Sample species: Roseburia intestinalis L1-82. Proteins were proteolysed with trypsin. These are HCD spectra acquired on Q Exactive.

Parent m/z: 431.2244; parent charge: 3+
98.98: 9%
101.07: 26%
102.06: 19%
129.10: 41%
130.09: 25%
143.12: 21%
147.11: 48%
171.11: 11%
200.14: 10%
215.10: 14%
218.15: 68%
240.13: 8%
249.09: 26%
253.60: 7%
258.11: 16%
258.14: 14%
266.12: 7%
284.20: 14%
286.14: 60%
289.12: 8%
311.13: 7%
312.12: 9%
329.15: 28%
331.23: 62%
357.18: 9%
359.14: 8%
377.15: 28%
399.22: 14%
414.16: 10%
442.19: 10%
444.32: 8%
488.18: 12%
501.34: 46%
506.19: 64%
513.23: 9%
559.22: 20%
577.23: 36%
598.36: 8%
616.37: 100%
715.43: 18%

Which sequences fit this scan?
M(ox)TQEAVDGILAK 99%

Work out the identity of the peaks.
Q immonium 101.07; E immonium 102.06; y1-H2O 129.10; y1-NH3 130.09; int(AV-CO) 143.12; y1 147.11; int(AV) 171.11; y2-H2O 200.14; int(VD) 215.10; y2 218.15; b2 249.09; int(QE) 258.11; int(GIL) 284.20; int(AVD) 286.14; int(QEA-H2O) 311.13; int(QEA) 329.15; y3 331.23; b3-H2O 359.14; b3 377.15; int(DGIL) 399.22; b4-CH4SO 442.19; y4 444.32; b4-H2O 488.18; y5 501.34; b4 506.19; b5-CH4SO 513.23; b5-H2O 559.22; b5 577.23; y6-H2O 598.36; y6 616.37; y7 715.43

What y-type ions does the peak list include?
y1, y2, y3, y4, y5, y6 and y7.

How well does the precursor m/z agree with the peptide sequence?
The error is +1.9 ppm relative to the theoretical m/z of 431.2236.

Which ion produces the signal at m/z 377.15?
What appears at m/z 377.15 is b3, namely the first 3 residues (MTQ), charge 1+.

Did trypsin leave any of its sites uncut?
No missed cleavages.